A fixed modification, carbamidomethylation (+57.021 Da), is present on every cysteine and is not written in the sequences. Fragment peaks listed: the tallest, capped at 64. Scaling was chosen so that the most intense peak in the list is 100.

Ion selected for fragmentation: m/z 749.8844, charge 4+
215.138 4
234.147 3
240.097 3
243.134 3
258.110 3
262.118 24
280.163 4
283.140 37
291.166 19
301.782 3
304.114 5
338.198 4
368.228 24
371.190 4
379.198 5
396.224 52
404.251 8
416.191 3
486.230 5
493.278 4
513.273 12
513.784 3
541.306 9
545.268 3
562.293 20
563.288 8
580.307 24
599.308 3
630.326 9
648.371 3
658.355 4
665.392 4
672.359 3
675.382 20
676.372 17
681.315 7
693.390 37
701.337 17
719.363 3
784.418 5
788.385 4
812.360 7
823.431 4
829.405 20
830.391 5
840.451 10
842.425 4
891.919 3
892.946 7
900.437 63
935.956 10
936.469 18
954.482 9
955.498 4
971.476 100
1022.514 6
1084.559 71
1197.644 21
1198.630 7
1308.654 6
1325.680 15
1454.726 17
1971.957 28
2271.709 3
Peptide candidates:
1) PANLPSIFNATSTDIEQLLAAQCHIGSK	99%
Calculated monoisotopic mass: 2995.5073 Da
Matched intensity: 86%
Backbone bonds with an ion: 21 of 27
From protein: Small ribosomal subunit protein uS2 (RPS0, A0A8S8ZKC6)
Neutral mass: 2995.508 Da
Termini: one end was not made by the enzyme
Order taken from the database: P1-N3, N9-A10, S12-D14, S27-K28
Peak labels:
y2: 234.147
y3: 291.166
y4: 404.251
y5: 541.306
y6: 701.337
y7: 829.405
y8: 900.437
y9: 971.476
y9++: 486.230
y10: 1084.559
y11: 1197.644
y12: 1325.680
y13: 1454.726
y14++: 784.418
y17++: 935.956
y18: 1971.957
b3: 283.140
b4: 396.224
b5: 493.278
b6: 580.307
b7: 693.390
b8: 840.451
y7-NH3: 812.360
y12-NH3: 1308.654
y13-NH3++: 719.363
b4-NH3: 379.198
b6-H2O: 562.293
b6-NH3: 563.288
b7-H2O: 675.382
b7-NH3: 676.372
b8-NH3: 823.431
a4: 368.228
a7: 665.392
internal-IE-CO: 215.138
internal-EQ-H2O: 240.097
internal-IE: 243.134
internal-EQ: 258.110
internal-FN: 262.118
internal-STD: 304.114
internal-IEQ: 371.190
internal-PSIFNA: 630.326

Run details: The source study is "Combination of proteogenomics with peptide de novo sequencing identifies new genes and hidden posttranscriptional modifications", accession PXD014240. Sampled organism(s): Sordaria macrospora. Experimental condition: strain: R19027 (wild type); genotype: wild type; genome: PRJNA391581; material: mycelium; time: 7 days; medium: BMM liquid medium; method: trypsin digestion, pH 8. Peptides were produced with trypsin as the protease.